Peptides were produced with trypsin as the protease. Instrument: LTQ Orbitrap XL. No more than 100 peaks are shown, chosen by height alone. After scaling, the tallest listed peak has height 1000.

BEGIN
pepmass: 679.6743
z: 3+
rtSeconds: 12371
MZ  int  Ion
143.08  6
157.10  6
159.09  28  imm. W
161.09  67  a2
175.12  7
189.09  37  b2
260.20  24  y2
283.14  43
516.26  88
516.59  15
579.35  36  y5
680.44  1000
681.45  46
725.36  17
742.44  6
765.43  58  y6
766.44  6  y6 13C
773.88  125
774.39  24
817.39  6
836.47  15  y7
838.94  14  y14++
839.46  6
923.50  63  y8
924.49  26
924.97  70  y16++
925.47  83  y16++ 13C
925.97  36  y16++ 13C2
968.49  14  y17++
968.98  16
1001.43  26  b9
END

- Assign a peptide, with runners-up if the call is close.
  1) TSGN[Deamidated]GRYTYLSAWGYVLK - 0.95

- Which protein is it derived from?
  Sulfate ABC transporter (sbp-I, Q88EZ5), residues 151 to 168.

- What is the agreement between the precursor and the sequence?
  theoretical_mz=679.6741; error=+0.4 ppm.

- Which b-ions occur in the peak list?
  b2 and b9.

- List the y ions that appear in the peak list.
  y2, y5, y6, y7, y8, y14, y16 and y17.